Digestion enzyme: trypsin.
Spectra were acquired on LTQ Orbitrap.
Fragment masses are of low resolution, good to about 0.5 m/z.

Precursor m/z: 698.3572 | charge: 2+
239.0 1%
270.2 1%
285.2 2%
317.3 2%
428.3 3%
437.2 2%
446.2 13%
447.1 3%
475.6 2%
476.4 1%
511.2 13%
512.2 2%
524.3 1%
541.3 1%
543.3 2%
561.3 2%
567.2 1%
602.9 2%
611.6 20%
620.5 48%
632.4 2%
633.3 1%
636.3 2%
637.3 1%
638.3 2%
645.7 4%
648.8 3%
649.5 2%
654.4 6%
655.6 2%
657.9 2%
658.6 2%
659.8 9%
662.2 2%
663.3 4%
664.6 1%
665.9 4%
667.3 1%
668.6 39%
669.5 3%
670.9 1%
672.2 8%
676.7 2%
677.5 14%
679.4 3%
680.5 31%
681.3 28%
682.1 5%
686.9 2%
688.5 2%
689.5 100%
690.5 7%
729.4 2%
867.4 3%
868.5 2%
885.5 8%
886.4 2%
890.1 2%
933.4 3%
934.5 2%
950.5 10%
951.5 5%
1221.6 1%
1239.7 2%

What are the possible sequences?
RQPEPRADEAAR
ID confidence: almost certain

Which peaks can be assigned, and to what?
  446.2 y4+
  885.5 y8+
  620.5 y11++
  511.2 b4+
  950.5 b8+
  428.3 y4-H2O+
  867.4 y8-H2O+
  933.4 b8-NH3+
  611.6 b11++ or y11-H2O++
  689.5 parent-H2O++
  447.1 y4+ M+1
  512.2 b4+ M+1
  868.5 y8-H2O+ M+1
  886.4 y8+ M+1
  934.5 b8-NH3+ M+1
  951.5 b8+ M+1

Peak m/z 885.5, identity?
The peak at m/z 885.5 belongs to y8+, i.e. the last 8 residues (PRADEAAR), charge 1+.